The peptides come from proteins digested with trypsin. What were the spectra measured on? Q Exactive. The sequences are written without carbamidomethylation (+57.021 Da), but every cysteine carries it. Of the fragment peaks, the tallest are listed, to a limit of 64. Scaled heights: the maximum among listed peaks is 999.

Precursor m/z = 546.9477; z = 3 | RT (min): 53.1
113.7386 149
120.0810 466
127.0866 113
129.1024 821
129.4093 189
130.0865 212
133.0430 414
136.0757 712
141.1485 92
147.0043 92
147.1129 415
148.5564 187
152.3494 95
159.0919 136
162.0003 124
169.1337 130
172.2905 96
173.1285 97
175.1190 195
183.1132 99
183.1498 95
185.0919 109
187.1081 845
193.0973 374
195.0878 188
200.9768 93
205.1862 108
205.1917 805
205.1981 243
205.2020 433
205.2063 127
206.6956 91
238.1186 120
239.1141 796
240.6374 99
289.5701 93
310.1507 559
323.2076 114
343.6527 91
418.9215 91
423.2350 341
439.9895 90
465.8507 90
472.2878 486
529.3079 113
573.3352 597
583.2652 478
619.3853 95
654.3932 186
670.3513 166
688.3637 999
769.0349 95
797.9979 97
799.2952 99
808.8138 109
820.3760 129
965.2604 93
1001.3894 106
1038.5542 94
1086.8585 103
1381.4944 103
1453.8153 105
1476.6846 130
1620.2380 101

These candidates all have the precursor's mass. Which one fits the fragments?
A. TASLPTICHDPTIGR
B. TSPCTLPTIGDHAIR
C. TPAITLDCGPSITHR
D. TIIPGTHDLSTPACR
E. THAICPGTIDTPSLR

Option E, THAICPGTIDTPSLR.

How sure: 99%
Fragment annotation: C(cam) immonium (133.04); y1 (175.12); b2 (239.11); b3 (310.15); b4 (423.24); y4 (472.29); y5 (573.34); b5 (583.27); y6-H2O (670.35); y6 (688.36); b8-H2O (820.38); y10-H2O (1038.55)